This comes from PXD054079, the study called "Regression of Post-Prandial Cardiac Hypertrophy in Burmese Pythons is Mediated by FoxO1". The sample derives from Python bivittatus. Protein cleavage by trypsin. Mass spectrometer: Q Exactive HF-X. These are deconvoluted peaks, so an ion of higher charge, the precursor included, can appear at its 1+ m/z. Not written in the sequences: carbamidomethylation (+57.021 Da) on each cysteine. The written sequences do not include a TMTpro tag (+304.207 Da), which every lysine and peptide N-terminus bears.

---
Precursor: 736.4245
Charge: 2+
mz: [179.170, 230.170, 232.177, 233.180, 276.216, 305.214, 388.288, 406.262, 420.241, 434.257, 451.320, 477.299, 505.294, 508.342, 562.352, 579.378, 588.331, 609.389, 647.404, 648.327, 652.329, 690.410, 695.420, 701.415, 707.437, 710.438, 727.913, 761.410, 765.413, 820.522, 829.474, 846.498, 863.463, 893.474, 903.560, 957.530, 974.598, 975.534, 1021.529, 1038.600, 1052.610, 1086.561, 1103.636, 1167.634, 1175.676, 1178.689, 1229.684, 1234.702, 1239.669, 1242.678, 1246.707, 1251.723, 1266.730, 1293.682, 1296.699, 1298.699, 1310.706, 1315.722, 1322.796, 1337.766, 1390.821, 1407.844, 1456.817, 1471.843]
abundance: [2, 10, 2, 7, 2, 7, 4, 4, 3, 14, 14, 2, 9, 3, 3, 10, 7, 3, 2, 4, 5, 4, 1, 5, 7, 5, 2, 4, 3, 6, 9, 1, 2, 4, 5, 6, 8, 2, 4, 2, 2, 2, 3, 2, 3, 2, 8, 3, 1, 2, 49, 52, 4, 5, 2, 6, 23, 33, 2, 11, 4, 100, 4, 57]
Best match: EAM(+15.99)LQQK (prob. 0.99)
PTMs: oxidation on M3
Chemical formula: C51[13C]14H112N12[15N]4O19S
Protein: Alpha-actinin-1 isoform X4 (ACTN1, A0A9F2QB36)
Precursor neutral mass: 1470.834 Da
Assigned peaks: 305.214: whole tag, 406.262: a1, 434.257: b1, 451.320: y1, 477.299: a2, 505.294: b2, 562.352: y2-NH3, 579.378: y2, 588.331: b3-CH4SO, 652.329: b3, 690.410: y3-NH3, 701.415: b4-CH4SO, 707.437: y3, 727.913: p-NH3 2+, 765.413: b4, 820.522: y4, 829.474: b5-CH4SO, 893.474: b5, 903.560: y5-CH4SO, 957.530: b6-CH4SO, 974.598: y6-CH4SO, 1021.529: b6, 1038.600: y6, 1471.843: p